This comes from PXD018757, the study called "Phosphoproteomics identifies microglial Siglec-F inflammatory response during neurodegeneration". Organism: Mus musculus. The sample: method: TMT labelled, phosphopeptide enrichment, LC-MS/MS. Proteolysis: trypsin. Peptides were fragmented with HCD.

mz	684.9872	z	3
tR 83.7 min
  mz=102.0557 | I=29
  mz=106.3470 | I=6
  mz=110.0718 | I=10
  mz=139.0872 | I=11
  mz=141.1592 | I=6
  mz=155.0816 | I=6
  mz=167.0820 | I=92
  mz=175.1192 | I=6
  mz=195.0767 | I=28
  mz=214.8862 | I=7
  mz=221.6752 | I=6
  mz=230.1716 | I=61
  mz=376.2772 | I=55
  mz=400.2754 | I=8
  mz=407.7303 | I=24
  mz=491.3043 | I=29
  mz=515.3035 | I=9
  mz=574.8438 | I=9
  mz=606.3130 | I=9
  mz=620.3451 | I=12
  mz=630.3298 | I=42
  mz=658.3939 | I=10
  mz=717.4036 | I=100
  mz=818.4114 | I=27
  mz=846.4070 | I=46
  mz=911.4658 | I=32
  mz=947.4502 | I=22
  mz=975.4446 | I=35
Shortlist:
#1 (+229.16)-GLDDSEEPS(+79.97)PPEDK(+229.16)	99%
PTMs: a TMT 6/10/11-plex tag on the N-terminus, phosphorylation on S9 and a TMT 6/10/11-plex tag on K14
Intensity explained: 68%
Bonds covered: 10 of 13
From protein: Serine/threonine-protein kinase D3 (Prkd3, Q8K1Y2)
Residues: 356-369
Assigned peaks: 102.06 [imm. E], 230.17 [whole tag], 376.28 [y1], 400.28 [b2], 407.73 [y5++], 491.30 [y2], 515.30 [b3], 620.35 [y3], 630.33 [b4], 717.40 [y4], 818.41 [a6], 846.41 [b6], 947.45 [a7], 975.44 [b7]